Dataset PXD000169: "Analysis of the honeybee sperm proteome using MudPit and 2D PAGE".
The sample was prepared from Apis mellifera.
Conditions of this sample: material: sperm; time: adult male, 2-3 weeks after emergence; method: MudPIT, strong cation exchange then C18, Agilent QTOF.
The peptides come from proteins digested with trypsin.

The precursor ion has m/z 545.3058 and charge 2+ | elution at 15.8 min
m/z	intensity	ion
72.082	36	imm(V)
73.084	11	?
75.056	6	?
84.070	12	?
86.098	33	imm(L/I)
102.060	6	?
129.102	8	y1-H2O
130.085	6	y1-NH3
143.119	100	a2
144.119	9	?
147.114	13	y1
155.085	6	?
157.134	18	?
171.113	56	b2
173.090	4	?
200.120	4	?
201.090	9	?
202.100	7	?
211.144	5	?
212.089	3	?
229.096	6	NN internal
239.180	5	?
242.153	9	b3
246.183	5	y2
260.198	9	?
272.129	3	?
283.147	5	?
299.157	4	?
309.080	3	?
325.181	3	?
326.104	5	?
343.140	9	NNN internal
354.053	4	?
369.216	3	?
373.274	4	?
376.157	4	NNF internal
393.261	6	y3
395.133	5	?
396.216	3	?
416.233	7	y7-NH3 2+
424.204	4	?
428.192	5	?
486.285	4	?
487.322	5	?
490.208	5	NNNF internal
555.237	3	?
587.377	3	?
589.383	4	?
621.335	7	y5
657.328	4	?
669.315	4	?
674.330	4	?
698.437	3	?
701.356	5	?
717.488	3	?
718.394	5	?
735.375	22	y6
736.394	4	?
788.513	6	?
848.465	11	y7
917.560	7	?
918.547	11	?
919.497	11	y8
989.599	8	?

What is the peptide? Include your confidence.
- GIALNNNFVK (99%)